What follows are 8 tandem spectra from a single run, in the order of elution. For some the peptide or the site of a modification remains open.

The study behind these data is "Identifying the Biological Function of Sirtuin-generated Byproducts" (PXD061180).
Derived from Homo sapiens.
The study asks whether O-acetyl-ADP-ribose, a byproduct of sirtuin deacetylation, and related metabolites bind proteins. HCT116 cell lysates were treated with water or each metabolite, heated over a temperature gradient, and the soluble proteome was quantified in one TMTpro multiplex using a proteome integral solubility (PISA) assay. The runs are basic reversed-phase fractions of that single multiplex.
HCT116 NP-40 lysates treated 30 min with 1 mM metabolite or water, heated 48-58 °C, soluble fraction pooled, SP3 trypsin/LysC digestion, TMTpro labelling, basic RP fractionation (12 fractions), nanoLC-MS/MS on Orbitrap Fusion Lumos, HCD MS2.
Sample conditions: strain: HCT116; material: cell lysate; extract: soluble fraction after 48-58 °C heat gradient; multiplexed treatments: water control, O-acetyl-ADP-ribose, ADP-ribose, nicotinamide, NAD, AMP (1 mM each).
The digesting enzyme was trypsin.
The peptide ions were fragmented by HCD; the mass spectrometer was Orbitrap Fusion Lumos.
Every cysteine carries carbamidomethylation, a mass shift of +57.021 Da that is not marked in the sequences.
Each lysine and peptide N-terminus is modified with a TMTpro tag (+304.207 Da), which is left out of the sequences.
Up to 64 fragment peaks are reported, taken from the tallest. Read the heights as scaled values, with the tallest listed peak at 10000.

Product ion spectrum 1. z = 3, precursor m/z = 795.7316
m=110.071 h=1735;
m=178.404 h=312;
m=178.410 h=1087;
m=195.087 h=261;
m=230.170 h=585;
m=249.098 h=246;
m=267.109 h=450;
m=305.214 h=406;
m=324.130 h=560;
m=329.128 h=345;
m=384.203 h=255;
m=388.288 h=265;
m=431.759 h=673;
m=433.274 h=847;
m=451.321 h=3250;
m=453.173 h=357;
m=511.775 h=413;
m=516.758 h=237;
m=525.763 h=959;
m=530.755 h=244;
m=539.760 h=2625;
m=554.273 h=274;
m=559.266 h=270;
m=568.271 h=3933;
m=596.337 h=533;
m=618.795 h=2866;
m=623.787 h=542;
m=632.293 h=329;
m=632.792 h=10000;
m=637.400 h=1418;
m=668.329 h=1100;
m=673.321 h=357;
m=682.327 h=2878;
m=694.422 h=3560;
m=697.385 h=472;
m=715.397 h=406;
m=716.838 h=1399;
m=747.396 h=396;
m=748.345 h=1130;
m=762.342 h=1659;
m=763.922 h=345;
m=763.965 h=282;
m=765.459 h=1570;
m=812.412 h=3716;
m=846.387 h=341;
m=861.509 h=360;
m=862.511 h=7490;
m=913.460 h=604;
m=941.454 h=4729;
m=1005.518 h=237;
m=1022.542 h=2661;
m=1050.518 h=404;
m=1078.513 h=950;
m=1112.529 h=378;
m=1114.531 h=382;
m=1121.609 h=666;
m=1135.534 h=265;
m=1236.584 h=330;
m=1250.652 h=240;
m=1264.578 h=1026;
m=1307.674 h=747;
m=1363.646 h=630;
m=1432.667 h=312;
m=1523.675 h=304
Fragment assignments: none made
Peptide: no reliable match

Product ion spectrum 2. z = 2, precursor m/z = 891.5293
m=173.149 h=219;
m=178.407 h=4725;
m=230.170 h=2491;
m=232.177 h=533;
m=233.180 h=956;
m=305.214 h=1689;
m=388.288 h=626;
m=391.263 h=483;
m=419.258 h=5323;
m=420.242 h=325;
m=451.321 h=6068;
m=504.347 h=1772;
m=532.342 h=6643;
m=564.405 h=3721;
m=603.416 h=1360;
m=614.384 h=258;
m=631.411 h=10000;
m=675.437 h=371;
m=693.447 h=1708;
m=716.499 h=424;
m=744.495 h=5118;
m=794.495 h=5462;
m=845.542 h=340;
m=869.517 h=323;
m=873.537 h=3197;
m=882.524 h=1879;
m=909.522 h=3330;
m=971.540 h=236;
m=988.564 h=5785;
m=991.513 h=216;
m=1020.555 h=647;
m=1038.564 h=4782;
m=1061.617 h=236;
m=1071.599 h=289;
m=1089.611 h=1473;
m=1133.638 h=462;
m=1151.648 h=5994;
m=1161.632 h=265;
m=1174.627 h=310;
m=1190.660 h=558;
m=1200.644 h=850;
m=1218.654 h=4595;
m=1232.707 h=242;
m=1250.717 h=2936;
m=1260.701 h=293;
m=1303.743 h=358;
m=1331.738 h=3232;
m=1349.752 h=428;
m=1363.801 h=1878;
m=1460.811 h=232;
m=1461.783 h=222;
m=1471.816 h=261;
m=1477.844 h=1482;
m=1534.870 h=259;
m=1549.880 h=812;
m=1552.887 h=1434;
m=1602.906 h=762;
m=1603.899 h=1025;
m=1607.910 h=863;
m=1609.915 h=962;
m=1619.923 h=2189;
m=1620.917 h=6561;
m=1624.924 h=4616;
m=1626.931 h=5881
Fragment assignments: none made
Peptide: no reliable match

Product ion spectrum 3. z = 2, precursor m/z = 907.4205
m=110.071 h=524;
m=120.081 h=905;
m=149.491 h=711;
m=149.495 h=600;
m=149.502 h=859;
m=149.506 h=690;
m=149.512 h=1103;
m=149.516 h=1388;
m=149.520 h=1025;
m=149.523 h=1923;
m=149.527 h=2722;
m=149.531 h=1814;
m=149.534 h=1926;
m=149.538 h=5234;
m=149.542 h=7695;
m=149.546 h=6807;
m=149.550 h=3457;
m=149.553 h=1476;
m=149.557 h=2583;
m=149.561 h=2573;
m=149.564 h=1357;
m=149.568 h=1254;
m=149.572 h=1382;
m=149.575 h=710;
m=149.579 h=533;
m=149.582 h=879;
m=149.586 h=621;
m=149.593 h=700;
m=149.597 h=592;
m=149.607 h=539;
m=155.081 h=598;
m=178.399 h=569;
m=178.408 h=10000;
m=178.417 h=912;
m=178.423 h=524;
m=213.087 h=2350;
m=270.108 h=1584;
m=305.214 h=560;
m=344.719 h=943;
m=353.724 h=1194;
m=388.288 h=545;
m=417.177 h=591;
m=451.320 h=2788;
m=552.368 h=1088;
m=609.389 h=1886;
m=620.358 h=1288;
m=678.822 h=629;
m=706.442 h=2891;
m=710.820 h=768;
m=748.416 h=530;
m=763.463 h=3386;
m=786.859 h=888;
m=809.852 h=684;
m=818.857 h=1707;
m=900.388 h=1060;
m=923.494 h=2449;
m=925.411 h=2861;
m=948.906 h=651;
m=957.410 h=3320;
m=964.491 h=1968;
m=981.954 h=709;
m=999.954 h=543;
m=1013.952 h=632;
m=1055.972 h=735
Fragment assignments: none made
Peptide: unknown

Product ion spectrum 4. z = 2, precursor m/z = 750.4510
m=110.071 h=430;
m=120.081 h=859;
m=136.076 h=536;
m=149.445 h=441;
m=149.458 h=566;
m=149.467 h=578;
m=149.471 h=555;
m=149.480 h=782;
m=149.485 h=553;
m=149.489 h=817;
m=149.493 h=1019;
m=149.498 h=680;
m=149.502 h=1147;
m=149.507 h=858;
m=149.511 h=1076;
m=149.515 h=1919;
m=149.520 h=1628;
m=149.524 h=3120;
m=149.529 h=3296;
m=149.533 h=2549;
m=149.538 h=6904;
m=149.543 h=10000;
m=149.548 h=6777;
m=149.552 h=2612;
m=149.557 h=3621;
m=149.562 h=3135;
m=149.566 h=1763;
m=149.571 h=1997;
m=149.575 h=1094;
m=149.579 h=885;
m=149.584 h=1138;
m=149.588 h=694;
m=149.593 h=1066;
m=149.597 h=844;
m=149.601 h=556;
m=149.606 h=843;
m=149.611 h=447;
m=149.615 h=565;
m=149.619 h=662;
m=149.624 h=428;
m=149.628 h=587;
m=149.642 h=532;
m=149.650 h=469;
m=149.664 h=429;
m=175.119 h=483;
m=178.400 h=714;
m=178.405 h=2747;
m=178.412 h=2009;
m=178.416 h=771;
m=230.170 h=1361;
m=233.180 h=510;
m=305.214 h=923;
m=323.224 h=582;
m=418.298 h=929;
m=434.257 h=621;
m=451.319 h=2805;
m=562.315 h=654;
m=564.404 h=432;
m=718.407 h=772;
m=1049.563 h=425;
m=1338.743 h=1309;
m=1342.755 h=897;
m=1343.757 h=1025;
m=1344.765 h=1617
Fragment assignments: none made
Peptide: no peptide assigned

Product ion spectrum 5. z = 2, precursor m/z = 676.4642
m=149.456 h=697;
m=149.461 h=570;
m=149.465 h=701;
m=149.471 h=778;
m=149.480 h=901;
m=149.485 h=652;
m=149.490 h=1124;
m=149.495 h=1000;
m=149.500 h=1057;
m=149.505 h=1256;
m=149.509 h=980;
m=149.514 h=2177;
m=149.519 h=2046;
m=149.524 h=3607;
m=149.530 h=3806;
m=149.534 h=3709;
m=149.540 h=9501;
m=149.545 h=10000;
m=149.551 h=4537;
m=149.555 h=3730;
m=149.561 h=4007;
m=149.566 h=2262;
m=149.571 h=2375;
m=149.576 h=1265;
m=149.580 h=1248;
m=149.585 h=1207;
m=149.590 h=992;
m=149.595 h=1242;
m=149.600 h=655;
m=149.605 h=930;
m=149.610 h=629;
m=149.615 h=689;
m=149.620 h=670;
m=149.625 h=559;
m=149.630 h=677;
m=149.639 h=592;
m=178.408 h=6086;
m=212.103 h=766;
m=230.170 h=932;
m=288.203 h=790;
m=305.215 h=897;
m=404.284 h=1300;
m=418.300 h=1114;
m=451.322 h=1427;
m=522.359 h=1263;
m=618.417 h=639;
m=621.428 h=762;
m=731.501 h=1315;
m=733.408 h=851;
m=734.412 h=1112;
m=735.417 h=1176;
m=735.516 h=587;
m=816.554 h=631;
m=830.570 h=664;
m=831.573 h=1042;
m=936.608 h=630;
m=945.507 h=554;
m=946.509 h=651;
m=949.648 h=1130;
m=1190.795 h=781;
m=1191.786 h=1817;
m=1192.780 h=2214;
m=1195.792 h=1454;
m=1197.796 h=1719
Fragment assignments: none made
Peptide: none found

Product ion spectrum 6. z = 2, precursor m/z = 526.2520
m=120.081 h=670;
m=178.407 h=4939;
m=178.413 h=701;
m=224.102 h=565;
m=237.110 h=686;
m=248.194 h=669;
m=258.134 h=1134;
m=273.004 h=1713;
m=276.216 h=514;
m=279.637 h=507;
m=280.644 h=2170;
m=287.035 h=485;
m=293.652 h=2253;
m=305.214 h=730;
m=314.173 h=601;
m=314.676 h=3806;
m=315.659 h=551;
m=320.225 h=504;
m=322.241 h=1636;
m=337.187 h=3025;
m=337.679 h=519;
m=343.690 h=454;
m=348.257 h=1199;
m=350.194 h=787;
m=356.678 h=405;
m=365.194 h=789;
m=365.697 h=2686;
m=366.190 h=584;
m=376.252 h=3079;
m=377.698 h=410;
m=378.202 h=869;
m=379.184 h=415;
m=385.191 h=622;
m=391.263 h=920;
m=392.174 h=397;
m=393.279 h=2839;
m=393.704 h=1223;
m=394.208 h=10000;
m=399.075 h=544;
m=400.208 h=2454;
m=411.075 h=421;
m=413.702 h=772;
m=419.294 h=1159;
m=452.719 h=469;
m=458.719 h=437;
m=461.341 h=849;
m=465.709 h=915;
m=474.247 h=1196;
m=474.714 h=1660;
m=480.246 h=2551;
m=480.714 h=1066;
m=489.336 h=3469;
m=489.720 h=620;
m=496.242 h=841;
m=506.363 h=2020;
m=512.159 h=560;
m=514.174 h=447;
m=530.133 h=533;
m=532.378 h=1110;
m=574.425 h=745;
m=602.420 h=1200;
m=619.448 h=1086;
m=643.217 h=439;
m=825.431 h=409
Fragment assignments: none made
Peptide: unknown

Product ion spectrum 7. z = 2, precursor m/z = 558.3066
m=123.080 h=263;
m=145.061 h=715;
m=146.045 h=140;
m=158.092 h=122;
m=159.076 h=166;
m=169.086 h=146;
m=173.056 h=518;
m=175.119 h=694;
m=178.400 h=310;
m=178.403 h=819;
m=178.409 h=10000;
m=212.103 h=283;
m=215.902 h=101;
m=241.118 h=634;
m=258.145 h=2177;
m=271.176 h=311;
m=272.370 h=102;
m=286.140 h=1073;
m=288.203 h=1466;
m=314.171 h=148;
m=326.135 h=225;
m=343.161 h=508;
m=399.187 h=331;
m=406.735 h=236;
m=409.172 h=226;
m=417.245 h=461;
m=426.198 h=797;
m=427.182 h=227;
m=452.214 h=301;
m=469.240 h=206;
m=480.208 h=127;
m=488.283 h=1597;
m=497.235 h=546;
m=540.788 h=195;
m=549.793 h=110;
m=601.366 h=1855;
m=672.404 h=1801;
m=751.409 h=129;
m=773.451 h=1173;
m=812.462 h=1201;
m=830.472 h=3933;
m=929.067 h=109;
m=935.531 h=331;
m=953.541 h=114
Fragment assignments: none made
Peptide: none found

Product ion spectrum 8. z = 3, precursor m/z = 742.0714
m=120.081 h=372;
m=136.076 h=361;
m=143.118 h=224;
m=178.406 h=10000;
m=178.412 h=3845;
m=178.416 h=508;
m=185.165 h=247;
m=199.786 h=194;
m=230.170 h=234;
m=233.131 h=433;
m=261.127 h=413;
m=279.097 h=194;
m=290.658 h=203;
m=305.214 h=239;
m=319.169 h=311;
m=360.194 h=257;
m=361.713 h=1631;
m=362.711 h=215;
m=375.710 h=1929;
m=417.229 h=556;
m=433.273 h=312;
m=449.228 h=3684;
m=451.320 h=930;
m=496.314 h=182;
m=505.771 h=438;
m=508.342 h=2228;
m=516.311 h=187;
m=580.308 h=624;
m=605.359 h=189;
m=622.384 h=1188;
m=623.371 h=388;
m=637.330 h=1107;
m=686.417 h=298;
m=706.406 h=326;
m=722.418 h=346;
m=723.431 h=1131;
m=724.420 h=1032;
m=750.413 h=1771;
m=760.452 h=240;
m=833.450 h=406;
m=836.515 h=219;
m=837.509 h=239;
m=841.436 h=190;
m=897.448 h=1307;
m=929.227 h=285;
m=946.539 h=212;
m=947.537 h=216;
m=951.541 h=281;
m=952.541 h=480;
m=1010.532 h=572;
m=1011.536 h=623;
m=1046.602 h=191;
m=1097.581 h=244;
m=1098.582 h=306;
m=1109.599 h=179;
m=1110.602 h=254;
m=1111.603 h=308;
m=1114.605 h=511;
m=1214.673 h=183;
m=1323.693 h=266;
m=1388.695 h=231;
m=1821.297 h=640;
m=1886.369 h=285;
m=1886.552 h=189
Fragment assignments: none made
Peptide: unknown